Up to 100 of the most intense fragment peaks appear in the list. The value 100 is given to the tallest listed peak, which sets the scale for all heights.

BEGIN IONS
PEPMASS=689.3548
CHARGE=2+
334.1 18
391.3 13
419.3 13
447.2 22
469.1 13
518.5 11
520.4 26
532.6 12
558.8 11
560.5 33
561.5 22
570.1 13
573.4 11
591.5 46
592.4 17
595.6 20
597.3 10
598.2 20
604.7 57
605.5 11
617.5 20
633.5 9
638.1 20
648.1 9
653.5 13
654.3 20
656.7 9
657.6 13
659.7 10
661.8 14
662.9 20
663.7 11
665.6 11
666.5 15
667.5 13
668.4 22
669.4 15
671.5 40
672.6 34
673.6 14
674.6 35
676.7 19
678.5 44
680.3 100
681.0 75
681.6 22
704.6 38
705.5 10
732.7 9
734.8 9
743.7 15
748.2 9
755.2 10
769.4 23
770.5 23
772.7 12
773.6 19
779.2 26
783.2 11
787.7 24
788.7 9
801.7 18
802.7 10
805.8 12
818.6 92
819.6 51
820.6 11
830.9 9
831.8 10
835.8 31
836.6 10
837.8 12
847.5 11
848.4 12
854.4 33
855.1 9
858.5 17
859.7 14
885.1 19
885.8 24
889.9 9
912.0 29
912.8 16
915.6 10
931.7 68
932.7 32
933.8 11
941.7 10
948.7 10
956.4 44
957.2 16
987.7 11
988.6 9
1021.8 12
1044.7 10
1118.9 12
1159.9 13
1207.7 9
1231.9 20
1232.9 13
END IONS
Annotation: 617.5 (y5) | 704.6 (y6) | 818.6 (y7) | 931.7 (y8) | 1044.7 (y9) | 1159.9 (y10) | 560.5 (b5) | 674.6 (b6) | 987.7 (b9-NH3) | 680.3 (precursor-H2O++) | 705.5 (y6 isotope) | 819.6 (y7 isotope) | 932.7 (y8 isotope) | 988.6 (b9-NH3 isotope)
Best match: AFDIINSDQNLK
Confidence in the match: confident, 99%
Mods: none
Molecular formula: C60H96N16O21
Calculated monoisotopic mass: 1376.6936 Da
Precursor mass error: +1.1 ppm
Observed mass: 1376.695 Da

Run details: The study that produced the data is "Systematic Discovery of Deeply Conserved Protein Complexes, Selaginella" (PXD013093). This sample is of Selaginella moellendorffii origin. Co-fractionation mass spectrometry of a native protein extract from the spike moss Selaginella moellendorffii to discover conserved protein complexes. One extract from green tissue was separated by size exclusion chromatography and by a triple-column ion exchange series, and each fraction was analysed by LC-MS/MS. The digest was prepared with trypsin. Spectra were acquired on Orbitrap Fusion Lumos. MS2 resolution: low (0.5 m/z tolerance).